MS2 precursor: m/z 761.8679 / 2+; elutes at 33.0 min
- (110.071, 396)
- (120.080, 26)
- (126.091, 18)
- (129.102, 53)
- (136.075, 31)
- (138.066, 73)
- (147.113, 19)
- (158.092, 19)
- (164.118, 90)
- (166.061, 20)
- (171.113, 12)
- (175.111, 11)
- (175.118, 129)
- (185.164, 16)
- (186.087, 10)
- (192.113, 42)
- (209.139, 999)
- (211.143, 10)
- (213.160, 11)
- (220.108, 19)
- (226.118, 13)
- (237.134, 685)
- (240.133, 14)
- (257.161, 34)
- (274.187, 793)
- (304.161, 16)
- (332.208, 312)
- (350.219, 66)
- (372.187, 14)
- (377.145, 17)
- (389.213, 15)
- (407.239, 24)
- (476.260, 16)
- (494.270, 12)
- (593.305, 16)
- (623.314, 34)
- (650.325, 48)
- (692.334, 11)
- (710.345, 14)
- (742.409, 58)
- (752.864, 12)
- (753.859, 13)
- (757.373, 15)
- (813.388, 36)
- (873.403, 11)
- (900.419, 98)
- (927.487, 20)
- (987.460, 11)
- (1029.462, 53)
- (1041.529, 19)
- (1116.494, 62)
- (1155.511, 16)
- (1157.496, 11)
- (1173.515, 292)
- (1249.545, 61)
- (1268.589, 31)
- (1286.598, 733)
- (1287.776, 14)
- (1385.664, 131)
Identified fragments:
Imm-H: 110.071
Imm-F: 120.080
Imm-Y: 136.075
y(1)-NH3: 158.092
int LG: 171.113
y(1): 175.118
int VL-CO: 185.164
a(2): 209.139
int VL: 213.160
b(2): 237.134
y(2)-NH3: 257.161
y(2): 274.187
b(3)-H2O: 332.208
b(3): 350.219
y(3)-NH3: 372.187
int GGFD: 377.145
y(3): 389.213
b(4): 407.239
b(5)-H2O: 476.260
b(5): 494.270
y(5): 593.305
b(6): 623.314
y(6): 650.325
b(7)-H2O: 692.334
b(7): 710.345
precursor-H2O^2+: 752.864
y(7): 813.388
b(8): 873.403
y(8): 900.419
b(10): 987.460
y(9): 1029.462
y(10): 1116.494
y(11)-H2O: 1155.511
y(11): 1173.515
b(12): 1249.545
y(12)-H2O: 1268.589
y(12): 1286.598
y(13): 1385.664
Peptide call: HVLGSESYGGFDVR (secure)
Modifications: none; Theoretical neutral mass: 1521.7212 Da; Precursor error: +0.0 ppm; Share of listed intensity explained: 90%; Bonds covered: 13 of 13; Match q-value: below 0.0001; Residues whose order the peaks leave open: none

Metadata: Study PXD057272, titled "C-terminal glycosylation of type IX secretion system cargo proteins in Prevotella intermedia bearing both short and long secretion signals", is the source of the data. This one is from Prevotella intermedia ATCC 25611 = DSM 20706. Recorded for this sample: strain: ATCC 25611; medium: brain-heart infusion and tryptic soy broth with hemin, vitamin K and cysteine; time: 24 h growth. Proteolytic enzyme: trypsin. The mass spectrometer was Orbitrap Fusion Lumos.